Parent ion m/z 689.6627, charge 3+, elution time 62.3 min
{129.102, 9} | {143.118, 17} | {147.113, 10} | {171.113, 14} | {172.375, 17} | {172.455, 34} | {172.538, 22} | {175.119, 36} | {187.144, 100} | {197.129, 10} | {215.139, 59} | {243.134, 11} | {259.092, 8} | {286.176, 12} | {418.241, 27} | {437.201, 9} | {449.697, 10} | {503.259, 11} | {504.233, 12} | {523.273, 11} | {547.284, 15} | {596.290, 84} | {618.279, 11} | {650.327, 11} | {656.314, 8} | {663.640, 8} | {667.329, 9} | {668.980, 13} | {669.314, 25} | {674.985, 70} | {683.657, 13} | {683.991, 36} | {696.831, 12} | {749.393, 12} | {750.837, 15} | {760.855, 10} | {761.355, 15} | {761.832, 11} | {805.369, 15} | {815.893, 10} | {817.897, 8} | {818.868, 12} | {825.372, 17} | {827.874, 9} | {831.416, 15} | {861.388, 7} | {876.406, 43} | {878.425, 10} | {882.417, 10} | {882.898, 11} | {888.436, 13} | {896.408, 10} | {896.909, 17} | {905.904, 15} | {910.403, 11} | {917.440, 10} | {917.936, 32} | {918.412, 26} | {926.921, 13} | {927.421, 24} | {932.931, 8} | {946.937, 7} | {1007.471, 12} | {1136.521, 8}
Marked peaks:
175.119	y1
418.241	y4
547.284	y5
805.369	y7
876.406	y8
815.893	y15²⁺
926.921	y17²⁺
215.139	b2
286.176	b3
437.201	b4
503.259	b9²⁺
596.290	b11²⁺
760.855	b14²⁺
825.372	b15²⁺
896.408	b17²⁺
946.937	b18²⁺
750.837	y14-NH3²⁺
882.898	y16-NH3²⁺
918.412	y17-NH3²⁺
197.129	b2-H2O
187.144	a2
683.657	precursor-H2O³⁺
683.991	precursor-NH3³⁺
259.092	internal EE
761.355	b14²⁺ isotope
896.909	b17²⁺ isotope
927.421	y17²⁺ isotope
Candidate peptides:
1) TLAEINANRADAEEEAATR plus a sodium ion in place of a proton (+21.982 Da), site not determined (very likely, 90%)

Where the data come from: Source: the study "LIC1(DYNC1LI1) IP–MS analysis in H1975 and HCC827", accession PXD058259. Organism of origin: Homo sapiens. Sample details: strain: NCI-H1975; material: cell lysate immunoprecipitate; extract: anti-V5 immunoprecipitation, in-gel digest. The protease here was trypsin. The method of fragmentation was HCD.